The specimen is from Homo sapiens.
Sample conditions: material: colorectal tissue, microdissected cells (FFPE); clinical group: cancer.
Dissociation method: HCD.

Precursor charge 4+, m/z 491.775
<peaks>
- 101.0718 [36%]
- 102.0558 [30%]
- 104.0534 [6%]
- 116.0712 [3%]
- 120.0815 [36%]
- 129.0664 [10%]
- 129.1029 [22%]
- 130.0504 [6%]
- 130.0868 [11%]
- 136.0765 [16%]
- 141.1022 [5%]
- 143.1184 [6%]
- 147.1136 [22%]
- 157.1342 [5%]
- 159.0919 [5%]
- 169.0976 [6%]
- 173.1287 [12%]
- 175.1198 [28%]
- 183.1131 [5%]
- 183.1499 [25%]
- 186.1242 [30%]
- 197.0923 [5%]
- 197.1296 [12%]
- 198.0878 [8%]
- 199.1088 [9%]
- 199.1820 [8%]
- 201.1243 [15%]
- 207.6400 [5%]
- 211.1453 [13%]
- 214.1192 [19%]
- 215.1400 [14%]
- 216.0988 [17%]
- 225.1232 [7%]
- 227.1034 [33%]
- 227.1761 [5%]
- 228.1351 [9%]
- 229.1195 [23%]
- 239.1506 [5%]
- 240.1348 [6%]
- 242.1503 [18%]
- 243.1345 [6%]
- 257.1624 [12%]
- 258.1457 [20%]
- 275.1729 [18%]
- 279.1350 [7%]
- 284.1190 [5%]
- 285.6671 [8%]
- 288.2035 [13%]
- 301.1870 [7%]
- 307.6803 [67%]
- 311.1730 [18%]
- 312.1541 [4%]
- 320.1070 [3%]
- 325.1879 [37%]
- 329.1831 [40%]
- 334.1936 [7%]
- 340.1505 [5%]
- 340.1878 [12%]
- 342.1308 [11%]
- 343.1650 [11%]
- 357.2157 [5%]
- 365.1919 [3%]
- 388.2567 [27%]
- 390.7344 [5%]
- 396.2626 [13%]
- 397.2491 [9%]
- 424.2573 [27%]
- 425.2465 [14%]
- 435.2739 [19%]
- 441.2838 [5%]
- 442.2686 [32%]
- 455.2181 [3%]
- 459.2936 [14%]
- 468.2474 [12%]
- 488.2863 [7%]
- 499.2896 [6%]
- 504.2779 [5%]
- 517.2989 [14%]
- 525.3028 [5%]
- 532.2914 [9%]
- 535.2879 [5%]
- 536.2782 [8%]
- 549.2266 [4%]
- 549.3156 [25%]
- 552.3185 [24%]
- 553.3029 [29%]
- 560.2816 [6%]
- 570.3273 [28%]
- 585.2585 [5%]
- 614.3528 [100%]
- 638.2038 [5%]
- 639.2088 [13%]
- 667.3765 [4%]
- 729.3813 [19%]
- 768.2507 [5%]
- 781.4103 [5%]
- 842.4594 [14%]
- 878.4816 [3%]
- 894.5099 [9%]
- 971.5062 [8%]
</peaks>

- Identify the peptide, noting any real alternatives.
  QSLLQPLNVEIDPEIQK
Chance of being right: 99%

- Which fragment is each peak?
  147.1136: y_1 | 275.1729: y_2 | 388.2567: y_3 | 517.2989: y_4 | 614.3528: y_5 | 307.6803: y_5++ | 729.3813: y_6 | 365.1919: y_6++ | 842.4594: y_7 | 971.5062: y_8 | 216.0988: b_2 | 329.1831: b_3 | 442.2686: b_4 | 570.3273: b_5 | 667.3765: b_6 | 894.5099: b_8 | 129.1029: y_1-H2O | 130.0868: y_1-NH3 | 257.1624: y_2-H2O | 258.1457: y_2-NH3 | 499.2896: y_4-H2O | 198.0878: b_2-H2O | 311.1730: b_3-H2O | 312.1541: b_3-NH3 | 424.2573: b_4-H2O | 425.2465: b_4-NH3 | 552.3185: b_5-H2O | 553.3029: b_5-NH3 | 101.0718: a_1 | 301.1870: a_3 | 173.1287: int SL-CO | 183.1131: int SL-H2O | 183.1499: int PL-CO | 186.1242: int NV-CO | 199.1088: int PE-CO | 199.1820: int LL-CO | 201.1243: int SL | 211.1453: int PL | 214.1192: int NV | 215.1400: int EI-CO | 225.1232: int EI-H2O | 227.1034: int PE | 227.1761: int LL | 228.1351: int LN | 229.1195: int VE | 242.1503: int LQ | 243.1345: int EI | 325.1879: int PLN | 340.1878: int PEI | 342.1308: int DPE | 343.1650: int NVE | 455.2181: int EIDP | 468.2474: int PEIQ | 102.0558: immonium E

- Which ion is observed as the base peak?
  m/z: 614.3528 | Ion: y_5 | Description: the last 5 residues (PEIQK), charge 1+

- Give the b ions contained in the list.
  b2, b3, b4, b5, b6 and b8.

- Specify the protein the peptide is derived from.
  Keratin, type II cytoskeletal 1 (KRT1, P04264), residues 159 to 175.